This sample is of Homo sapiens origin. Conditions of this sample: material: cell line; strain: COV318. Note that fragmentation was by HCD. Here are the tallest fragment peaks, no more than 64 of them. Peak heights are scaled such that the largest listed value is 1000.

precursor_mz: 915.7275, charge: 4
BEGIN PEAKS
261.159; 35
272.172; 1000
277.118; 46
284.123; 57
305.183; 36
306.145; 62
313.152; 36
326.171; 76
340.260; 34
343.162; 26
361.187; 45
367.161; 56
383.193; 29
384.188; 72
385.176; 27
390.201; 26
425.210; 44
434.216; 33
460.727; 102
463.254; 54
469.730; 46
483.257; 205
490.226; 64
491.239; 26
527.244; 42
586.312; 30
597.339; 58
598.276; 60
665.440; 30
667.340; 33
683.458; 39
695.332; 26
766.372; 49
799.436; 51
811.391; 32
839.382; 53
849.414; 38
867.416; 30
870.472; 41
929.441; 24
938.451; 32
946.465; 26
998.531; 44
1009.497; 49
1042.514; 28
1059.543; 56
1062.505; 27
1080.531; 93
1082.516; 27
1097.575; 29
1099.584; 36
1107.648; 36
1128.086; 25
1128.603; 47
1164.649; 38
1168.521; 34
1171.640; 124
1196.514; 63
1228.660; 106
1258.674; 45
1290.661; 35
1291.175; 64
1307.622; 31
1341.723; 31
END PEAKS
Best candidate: PQSAVPADTAAAPEVGPVLRPLYM[+15.9949]DVQATTPLDPR (confidence 0.90)
Modifications: oxidation on M24
Elemental formula: C161H259N43O52S
Monoisotopic mass: 3658.8665 Da
Precursor mass error: +3.9 ppm
Intensity explained: 57%
Bonds covered: 16 of 34
Source protein: Cysteine desulfurase (NFS1, Q9Y697)
Species: Homo sapiens
Neutral mass: 3658.881 Da
Order not shown by the fragments: P1-S3, P6-D8, P13-V15, P17-D25, P31-D33, P34-R35
Fragment assignments: 272.17 = y2, 597.34 = y5, 799.44 = y7, 870.47 = y8, 998.53 = y9, 1097.58 = y10, 1099.58 = y19^2, 1128.09 = y20^2, 1290.66 = y23^2, 313.15 = b3, 384.19 = b4, 483.26 = b5, 766.37 = b8, 867.42 = b9, 938.45 = b10, 1009.50 = b11, 1080.53 = b12, 1258.67 = y23-CH4SO^2, 367.16 = b4-NH3, 849.41 = b9-H2O, 1062.51 = b12-H2O, 284.12 = internal PAD, 326.17 = internal PEV, 343.16 = internal DVQ, 383.19 = internal VPAD, 527.24 = internal PADTAA